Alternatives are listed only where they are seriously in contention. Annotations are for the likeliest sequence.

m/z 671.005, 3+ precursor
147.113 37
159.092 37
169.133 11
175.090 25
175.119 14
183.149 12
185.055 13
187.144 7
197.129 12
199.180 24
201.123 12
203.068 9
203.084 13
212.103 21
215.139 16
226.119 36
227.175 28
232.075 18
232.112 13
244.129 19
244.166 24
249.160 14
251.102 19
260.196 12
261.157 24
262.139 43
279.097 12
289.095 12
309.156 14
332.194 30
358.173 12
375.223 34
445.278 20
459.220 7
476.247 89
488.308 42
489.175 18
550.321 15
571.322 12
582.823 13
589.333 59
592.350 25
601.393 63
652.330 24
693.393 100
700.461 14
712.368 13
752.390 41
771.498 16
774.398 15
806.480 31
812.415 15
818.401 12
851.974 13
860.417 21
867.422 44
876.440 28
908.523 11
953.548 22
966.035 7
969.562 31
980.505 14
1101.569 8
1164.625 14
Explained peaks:
y1 +K 147.113
y3 +GQ 332.194
y4 +L 445.278
y5 +F 592.350
y6 +T 693.393
y7 +I 806.480
y8 +F 953.548
y10 +PN 1164.625
y10(2+) 582.823
b2 +AC(cam) 232.075
b4 +QE 489.175
int NFIT 476.247
Assignment: AC(cam)QELSTGPNFITFLGQK
Certainty: 0.99
Calculated mass: 2009.9881 Da | Intensity explained: 28% | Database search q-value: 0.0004

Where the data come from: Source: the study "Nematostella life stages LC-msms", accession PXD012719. The origin of the sample is Nematostella vectensis. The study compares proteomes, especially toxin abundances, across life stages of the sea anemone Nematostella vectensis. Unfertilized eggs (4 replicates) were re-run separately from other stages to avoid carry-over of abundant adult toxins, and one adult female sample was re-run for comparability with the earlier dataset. The enzyme used for digestion was trypsin. Spectra were acquired by HCD fragmentation; the instrument was Q Exactive.